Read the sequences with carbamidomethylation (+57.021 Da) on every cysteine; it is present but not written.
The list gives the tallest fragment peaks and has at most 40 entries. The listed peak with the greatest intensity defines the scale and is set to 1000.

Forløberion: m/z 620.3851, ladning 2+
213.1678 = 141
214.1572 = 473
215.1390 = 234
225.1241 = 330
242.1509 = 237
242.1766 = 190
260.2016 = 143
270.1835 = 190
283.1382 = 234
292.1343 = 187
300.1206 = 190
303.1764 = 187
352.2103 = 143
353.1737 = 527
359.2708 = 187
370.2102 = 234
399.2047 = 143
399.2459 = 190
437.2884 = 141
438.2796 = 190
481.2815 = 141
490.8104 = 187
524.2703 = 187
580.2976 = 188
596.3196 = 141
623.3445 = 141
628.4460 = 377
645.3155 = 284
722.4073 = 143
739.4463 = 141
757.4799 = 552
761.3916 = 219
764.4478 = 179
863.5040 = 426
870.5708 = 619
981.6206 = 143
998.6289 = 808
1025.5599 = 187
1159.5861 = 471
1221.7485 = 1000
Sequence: QIQIEGLVVLK, almost certain, 99%
PTMs: none
Molecular formula: C57H102N14O16
Monoisotopic mass: 1238.7598 Da
Precursor error: -3.4 ppm
Share of listed intensity explained: 46%
Cleavages seen: 6 of 10
Order not shown by the fragments: Q1-I2, G6-V8, L10-K11
Ion assignments: 260.2016 y2; 359.2708 y3; 628.4460 y6; 757.4799 y7; 870.5708 y8; 998.6289 y9; 242.1509 b2; 370.2102 b3; 981.6206 y9-NH3; 490.8104 y9-H2O++; 225.1241 b2-NH3; 764.4478 b7-H2O; 863.5040 b8-H2O; 214.1572 a2; 270.1835 GLV internal

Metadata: organism=Oncorhynchus mykiss. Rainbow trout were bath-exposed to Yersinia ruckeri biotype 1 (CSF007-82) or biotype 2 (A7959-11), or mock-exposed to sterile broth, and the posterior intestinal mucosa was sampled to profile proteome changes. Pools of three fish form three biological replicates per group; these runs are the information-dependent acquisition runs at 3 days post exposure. Sample details: material: posterior intestinal mucosa; treatment: Yersinia ruckeri biotype 1 (CSF007-82) bath exposure; time: 3 days post exposure; extract: FASP tryptic digest. The peptides come from proteins digested with trypsin. Data acquired on TripleTOF 5600.